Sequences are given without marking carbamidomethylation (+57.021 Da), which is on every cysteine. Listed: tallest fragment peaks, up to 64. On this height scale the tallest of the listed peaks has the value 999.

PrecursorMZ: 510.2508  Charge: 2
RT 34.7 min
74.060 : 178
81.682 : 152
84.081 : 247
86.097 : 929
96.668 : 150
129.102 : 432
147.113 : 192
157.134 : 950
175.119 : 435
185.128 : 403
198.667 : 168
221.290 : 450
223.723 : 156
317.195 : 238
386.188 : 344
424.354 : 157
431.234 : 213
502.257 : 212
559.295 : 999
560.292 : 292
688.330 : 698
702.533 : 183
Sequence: ALM(ox)EGANAAR (0.99)
Mods: oxidation on M3 | Calculated mass: 1018.4866 Da | Bond coverage: 6 of 9 | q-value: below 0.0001 | Protein match: Glucose-6-phosphate isomerase (pgi, Q04IA2) | Organism: Streptococcus pneumoniae | Neutral mass: 1018.487 Da | Stretches of unproven order: A1-L2, G5-A6
Annotated peaks: 175.119 = y1 +R, 317.195 = y3 +AA, 431.234 = y4 +N, 559.295 = y6 +GA, 688.330 = y7 +E, 185.128 = b2 +AL, 157.134 = a2, 86.097 = immonium L/I

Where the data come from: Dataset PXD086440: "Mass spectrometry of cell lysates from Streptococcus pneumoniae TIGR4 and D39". Species in the dataset: Streptococcus pneumoniae TIGR4 and Streptococcus pneumoniae D39. The peptides result from digestion with trypsin. Acquisition was done on Q Exactive HF.